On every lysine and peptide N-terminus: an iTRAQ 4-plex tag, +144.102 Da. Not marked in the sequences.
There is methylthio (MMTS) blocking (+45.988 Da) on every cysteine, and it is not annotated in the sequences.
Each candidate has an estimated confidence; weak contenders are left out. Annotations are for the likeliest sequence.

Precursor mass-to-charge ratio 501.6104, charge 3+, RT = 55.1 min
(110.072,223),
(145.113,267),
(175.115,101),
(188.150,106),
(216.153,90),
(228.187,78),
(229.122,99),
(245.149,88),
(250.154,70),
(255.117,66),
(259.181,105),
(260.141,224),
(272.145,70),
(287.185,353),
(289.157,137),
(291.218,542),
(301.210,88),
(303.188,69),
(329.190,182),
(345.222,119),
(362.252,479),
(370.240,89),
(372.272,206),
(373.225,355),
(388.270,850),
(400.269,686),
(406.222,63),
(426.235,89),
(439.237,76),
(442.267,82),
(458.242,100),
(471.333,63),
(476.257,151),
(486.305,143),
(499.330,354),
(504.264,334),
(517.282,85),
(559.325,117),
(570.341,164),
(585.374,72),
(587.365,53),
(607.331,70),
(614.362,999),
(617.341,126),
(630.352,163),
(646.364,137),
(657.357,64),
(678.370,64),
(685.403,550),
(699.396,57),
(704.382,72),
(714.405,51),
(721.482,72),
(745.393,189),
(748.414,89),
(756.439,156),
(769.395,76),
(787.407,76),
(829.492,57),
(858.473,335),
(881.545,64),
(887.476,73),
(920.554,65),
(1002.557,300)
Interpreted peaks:
* 614.362 = b5
* 388.270 = y2
* 400.269 = b3
* 685.403 = b6
* 291.218 = y1
* 499.330 = b4
* 287.185 = b2
* 372.272 = a3
* 756.439 = b7
* 646.364 = y5
* 559.325 = y4
* 188.150 = a1
Putative IDs: {"AALVDAATSGNPK": "99%"}
Chemical formula: C59[13C]6H111N17[15N]2O21; Calculated mass: 1501.8344 Da; From protein: Dihydroorotase (pyrC, A0A2W1KFG1); Location: 230-242; Protein's organism: Acidithiobacillus ferrooxidans

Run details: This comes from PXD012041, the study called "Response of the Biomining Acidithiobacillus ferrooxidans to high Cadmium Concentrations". Sample: Acidithiobacillus ferrooxidans ATCC 53993. Sample details: strain: ATCC 53993; material: cells; itraq mix: control (114), adapted to 100 mM CdSO4 (115), 60 min shock in 75 mM CdSO4 (116). Proteins were digested with trypsin. Instrument of acquisition: TripleTOF 5600.